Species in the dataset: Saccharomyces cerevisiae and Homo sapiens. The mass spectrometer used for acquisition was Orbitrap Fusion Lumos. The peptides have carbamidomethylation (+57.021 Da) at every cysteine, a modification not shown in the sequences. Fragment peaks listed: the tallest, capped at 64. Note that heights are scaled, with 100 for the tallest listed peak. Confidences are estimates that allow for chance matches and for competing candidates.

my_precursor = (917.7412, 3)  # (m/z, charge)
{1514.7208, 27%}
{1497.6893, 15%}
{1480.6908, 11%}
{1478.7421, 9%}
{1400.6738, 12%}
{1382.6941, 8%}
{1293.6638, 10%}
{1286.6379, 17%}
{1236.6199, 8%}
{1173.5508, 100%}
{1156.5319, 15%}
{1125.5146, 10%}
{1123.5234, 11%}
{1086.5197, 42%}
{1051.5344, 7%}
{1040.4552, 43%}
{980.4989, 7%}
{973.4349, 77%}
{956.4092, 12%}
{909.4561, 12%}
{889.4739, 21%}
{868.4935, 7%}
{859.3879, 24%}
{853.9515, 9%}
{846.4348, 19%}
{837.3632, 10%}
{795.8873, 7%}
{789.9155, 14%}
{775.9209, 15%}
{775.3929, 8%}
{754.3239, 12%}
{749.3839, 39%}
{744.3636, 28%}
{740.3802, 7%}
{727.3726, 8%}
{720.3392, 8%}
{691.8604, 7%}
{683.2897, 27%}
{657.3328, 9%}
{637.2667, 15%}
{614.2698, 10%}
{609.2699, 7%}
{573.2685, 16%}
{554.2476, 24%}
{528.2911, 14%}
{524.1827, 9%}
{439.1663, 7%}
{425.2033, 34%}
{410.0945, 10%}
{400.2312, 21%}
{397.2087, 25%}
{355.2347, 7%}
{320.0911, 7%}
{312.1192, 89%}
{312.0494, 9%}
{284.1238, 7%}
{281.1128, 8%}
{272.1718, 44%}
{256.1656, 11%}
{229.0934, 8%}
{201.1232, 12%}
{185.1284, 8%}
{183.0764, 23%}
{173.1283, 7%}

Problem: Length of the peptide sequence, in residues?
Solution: The peptide is 24 residues long.

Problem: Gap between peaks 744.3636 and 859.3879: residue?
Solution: The step is 115.0243; aspartate (D) has residue mass 115.0269 and matches it.

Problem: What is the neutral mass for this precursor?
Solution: Computed: 2750.202 Da. Method: (m/z − 1.00728) × 3.

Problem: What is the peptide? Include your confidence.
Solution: (+42.01)-S(+79.97)AEIEEATNAVNNLSINDSEQQPR
Conf.: confident, 99%
Other candidates: -

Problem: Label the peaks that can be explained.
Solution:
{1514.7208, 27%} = y13
{1497.6893, 15%} = y13-NH3
{1480.6908, 11%} = b14-H3PO4
{1478.7421, 9%} = unknown
{1400.6738, 12%} = y12
{1382.6941, 8%} = unknown
{1293.6638, 10%} = unknown
{1286.6379, 17%} = y11
{1236.6199, 8%} = unknown
{1173.5508, 100%} = y10
{1156.5319, 15%} = y10-NH3
{1125.5146, 10%} = unknown
{1123.5234, 11%} = unknown
{1086.5197, 42%} = y9
{1051.5344, 7%} = unknown
{1040.4552, 43%} = b10-H3PO4
{980.4989, 7%} = unknown
{973.4349, 77%} = y8
{956.4092, 12%} = y8-NH3
{909.4561, 12%} = unknown
{889.4739, 21%} = unknown
{868.4935, 7%} = unknown
{859.3879, 24%} = y7
{853.9515, 9%} = unknown
{846.4348, 19%} = unknown
{837.3632, 10%} = unknown
{795.8873, 7%} = unknown
{789.9155, 14%} = unknown
{775.9209, 15%} = unknown
{775.3929, 8%} = unknown
{754.3239, 12%} = b7-H3PO4
{749.3839, 39%} = unknown
{744.3636, 28%} = y6
{740.3802, 7%} = unknown
{727.3726, 8%} = unknown
{720.3392, 8%} = unknown
{691.8604, 7%} = unknown
{683.2897, 27%} = b6-H3PO4
{657.3328, 9%} = y5
{637.2667, 15%} = unknown
{614.2698, 10%} = unknown
{609.2699, 7%} = unknown
{573.2685, 16%} = unknown
{554.2476, 24%} = b5-H3PO4
{528.2911, 14%} = y4
{524.1827, 9%} = unknown
{439.1663, 7%} = unknown
{425.2033, 34%} = b4-H3PO4
{410.0945, 10%} = b3
{400.2312, 21%} = y3
{397.2087, 25%} = unknown
{355.2347, 7%} = unknown
{320.0911, 7%} = unknown
{312.1192, 89%} = b3-H3PO4
{312.0494, 9%} = unknown
{284.1238, 7%} = unknown
{281.1128, 8%} = unknown
{272.1718, 44%} = y2
{256.1656, 11%} = unknown
{229.0934, 8%} = int NN
{201.1232, 12%} = int LS
{185.1284, 8%} = unknown
{183.0764, 23%} = b2-H3PO4
{173.1283, 7%} = int LS-CO

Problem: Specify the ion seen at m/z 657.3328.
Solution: m/z 657.3328, ion y5, the last 5 residues (EQQPR), charge 1+.

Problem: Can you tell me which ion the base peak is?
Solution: Peak at m/z 1173.5508, assigned y10: the last 10 residues (SINDSEQQPR), charge 1+.